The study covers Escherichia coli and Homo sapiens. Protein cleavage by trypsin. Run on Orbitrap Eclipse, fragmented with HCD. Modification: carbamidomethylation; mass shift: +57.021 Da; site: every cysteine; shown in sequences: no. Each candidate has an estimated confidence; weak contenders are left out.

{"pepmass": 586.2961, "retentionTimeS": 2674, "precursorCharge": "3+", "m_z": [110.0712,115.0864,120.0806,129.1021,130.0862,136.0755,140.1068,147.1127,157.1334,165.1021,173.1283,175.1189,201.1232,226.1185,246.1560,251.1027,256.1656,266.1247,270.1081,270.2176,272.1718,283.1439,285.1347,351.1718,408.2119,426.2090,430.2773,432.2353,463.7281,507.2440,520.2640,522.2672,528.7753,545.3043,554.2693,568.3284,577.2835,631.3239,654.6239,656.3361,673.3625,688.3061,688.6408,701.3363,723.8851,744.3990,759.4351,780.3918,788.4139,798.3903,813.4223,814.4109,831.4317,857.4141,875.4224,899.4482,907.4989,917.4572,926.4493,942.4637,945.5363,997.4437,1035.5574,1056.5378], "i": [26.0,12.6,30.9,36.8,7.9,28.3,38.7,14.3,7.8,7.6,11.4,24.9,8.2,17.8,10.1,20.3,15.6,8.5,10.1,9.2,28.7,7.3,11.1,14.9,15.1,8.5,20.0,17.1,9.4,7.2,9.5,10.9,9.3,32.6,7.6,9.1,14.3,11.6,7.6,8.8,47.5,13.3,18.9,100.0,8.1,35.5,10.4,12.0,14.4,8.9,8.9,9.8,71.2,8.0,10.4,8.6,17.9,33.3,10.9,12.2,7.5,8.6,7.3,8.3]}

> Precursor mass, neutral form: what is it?
The expression (m/z − 1.00728) × 3 evaluates to 1755.866 Da.

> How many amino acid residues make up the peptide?
Its length is 15 residues.

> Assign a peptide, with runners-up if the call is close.
* FQRPGDPQSAQDK(+56.03)AR, probability 0.90

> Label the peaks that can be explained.
175.1189 (y1), 246.1560 (y2), 430.2773 (y3), 545.3043 (y4), 673.3625 (y5), 744.3990 (y6), 831.4317 (y7), 1056.5378 (y9), 528.7753 (y9++), 432.2353 (b3), 701.3363 (b6), 351.1718 (b6++), 798.3903 (b7), 926.4493 (b8), 463.7281 (b8++), 507.2440 (b9++), 656.3361 (y5-NH3), 813.4223 (y7-H2O), 814.4109 (y7-NH3), 942.4637 (y8-NH3), 520.2640 (y9-NH3++), 577.2835 (y10-H2O++), 226.1185 (int PQ), 256.1656 (int K(+56.03)A), 270.1081 (int PGD), 426.2090 (int RPGD), 120.0806 (imm. F)

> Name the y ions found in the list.
y1, y2, y3, y4, y5, y6, y7 and y9.

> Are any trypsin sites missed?
No.

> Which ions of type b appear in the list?
b3, b6, b7, b8 and b9.